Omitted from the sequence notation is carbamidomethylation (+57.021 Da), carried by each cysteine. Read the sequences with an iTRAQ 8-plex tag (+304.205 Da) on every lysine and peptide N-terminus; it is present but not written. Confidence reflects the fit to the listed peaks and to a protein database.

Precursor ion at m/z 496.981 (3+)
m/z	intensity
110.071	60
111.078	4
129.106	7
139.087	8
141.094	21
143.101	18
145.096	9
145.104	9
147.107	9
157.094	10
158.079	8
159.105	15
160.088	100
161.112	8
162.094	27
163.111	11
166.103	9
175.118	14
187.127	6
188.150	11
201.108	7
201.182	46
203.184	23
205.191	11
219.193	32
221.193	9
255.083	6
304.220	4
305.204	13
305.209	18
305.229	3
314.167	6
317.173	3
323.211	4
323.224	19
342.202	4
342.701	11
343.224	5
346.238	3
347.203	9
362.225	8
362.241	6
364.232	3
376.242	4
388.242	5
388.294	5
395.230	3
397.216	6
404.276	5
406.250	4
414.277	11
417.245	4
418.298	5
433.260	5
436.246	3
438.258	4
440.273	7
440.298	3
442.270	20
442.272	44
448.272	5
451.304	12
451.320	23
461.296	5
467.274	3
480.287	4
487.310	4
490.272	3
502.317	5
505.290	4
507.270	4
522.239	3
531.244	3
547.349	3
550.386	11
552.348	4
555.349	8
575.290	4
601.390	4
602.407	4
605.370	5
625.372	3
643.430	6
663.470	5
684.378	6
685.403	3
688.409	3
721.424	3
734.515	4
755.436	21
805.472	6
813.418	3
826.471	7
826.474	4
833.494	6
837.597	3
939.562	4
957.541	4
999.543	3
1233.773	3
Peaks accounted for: y1 451.32; y2 550.39; y3 663.47; y4 734.52; b1 442.27; b2 555.35; b3(2+) 342.70; b4 755.44; b5 826.47; b6 939.56; a1 414.28; immonium H 110.07
Plausible peptides:
* HLEAALVK [high]
Formula: C54[13C]14H117N17[15N]2O17 | Theoretical neutral mass: 1487.9285 Da | Order taken from the database: none

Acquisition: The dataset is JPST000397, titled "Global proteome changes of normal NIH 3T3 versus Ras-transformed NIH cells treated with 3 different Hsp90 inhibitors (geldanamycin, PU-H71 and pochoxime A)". The biological source of the sample is Mus musculus. Experimental condition: material: cultured fibroblast cells; time: 24 h treatment; medium: DMEM with 10% fetal bovine serum; mixed in run: normal NIH-3T3 and Ras-transformed NIH-3T3 cells treated with vehicle (DMSO), geldanamycin, PU-H71 or pochoxime A. The sample was digested using trypsin. Recorded on TripleTOF 5600.